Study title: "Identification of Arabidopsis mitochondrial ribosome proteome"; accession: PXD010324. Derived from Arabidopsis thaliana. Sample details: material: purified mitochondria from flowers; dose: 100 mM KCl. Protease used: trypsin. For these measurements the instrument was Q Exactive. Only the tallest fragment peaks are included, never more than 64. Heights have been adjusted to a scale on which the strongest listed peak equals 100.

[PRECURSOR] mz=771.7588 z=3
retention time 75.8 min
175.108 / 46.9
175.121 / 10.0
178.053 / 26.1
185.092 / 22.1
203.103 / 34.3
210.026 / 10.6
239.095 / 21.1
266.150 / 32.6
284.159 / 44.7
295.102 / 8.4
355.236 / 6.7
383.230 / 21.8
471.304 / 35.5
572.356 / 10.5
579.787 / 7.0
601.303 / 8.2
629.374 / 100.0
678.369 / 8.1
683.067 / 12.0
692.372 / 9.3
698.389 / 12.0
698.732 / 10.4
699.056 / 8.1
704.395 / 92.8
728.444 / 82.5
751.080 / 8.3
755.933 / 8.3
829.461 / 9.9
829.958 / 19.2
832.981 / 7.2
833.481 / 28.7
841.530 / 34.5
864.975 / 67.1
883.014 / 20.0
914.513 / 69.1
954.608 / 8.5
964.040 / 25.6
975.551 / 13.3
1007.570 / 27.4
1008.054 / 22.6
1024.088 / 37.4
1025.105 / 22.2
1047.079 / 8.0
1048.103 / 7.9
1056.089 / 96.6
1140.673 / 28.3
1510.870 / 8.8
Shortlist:
#1 TTPSVVAM(ox)NQKGELLVGTPAKR 99%
Calculated mass: 2312.2522 Da
Explained intensity: 79%
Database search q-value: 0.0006
Stretches of unproven order: N9-K11, G12-E13, P19-K21
Identified fragments:
175.108 / 46.9 <a(2)>
175.121 / 10.0 <y(1)>
178.053 / 26.1 <unknown>
185.092 / 22.1 <b(2)-H2O>
203.103 / 34.3 <b(2)>
210.026 / 10.6 <unknown>
239.095 / 21.1 <unknown>
266.150 / 32.6 <int PSV-H2O>
284.159 / 44.7 <int PSV>
295.102 / 8.4 <unknown>
355.236 / 6.7 <unknown>
383.230 / 21.8 <int PSVV>
471.304 / 35.5 <y(4)>
572.356 / 10.5 <y(5)>
579.787 / 7.0 <unknown>
601.303 / 8.2 <int PSVVAM(ox)>
629.374 / 100.0 <y(6)>
678.369 / 8.1 <unknown>
683.067 / 12.0 <unknown>
692.372 / 9.3 <unknown>
698.389 / 12.0 <unknown>
698.732 / 10.4 <unknown>
699.056 / 8.1 <unknown>
704.395 / 92.8 <y(20)+++>
728.444 / 82.5 <y(7)>
751.080 / 8.3 <unknown>
755.933 / 8.3 <y(14)++>
829.461 / 9.9 <y(15)++>
829.958 / 19.2 <y(15)++ M+1>
832.981 / 7.2 <y(16)-CH4SO++>
833.481 / 28.7 <unknown>
841.530 / 34.5 <y(8)>
864.975 / 67.1 <y(16)++>
883.014 / 20.0 <unknown>
914.513 / 69.1 <y(17)++>
954.608 / 8.5 <y(9)>
964.040 / 25.6 <y(18)++>
975.551 / 13.3 <unknown>
1007.570 / 27.4 <y(19)++>
1008.054 / 22.6 <unknown>
1024.088 / 37.4 <y(20)-CH4SO++>
1025.105 / 22.2 <unknown>
1047.079 / 8.0 <y(20)-H2O++>
1048.103 / 7.9 <unknown>
1056.089 / 96.6 <y(20)++>
1140.673 / 28.3 <y(11)>
1510.870 / 8.8 <y(14)>